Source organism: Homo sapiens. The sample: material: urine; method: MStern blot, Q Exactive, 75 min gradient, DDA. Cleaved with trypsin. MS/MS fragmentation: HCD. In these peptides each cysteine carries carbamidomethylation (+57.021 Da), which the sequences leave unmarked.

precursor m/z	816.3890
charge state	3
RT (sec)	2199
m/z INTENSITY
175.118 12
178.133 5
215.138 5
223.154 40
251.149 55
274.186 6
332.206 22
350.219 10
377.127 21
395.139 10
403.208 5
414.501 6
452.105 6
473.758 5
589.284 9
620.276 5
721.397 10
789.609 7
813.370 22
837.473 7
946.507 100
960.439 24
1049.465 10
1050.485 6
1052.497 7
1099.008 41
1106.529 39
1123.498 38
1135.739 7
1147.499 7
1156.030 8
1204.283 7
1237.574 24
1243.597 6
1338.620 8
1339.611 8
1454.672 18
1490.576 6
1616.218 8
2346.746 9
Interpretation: HLVLACHYDSKYFSHWNNR
Assignment confidence: very high
Runners-up: nothing close
PTMs: only the fixed ones; Chemical formula: C111H155N33O29S; Monoisotopic mass: 2446.1389 Da; Precursor mass error: +2.6 ppm; Explained intensity: 46%; Residues whose order the peaks leave open: H1-L2, L4-D9, S10-K11, S14-H15
Ion assignments: {"y_1": 175.118, "y_3": 403.208, "y_4": 589.284, "y_6": 813.370, "y_7": 960.439, "y_8": 1123.498, "y_10": 1338.620, "y_16^2": 1049.465, "y_17^2": 1099.008, "b_2": 251.149, "b_3": 350.219, "b_3-H2O": 332.206, "a_2": 223.154}